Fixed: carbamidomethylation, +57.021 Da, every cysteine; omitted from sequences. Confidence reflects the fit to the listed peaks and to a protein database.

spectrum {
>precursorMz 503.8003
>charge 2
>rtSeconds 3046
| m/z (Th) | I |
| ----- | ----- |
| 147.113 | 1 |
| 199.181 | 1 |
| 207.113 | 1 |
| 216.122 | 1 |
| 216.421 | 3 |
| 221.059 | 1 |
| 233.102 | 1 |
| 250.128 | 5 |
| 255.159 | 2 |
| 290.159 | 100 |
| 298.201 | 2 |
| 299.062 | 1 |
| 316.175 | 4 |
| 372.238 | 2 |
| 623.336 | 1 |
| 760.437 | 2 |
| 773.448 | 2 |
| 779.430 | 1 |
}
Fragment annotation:
y1+: 147.113
a2+: 199.181
b7+: 773.448
Candidate: LLQAAYLSK, probable, 90%
Monoisotopic mass: 1005.5859 Da
Error: +0.2 ppm
Cleavages seen: 2 of 8
Species: Bos taurus
Precursor neutral mass: 1005.586 Da

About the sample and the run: The material is from Bos taurus. Sample details: material: hypothalamic arcuate nucleus. Proteins were proteolysed with trypsin. Note that the data were acquired on Q Exactive HF with HCD fragmentation.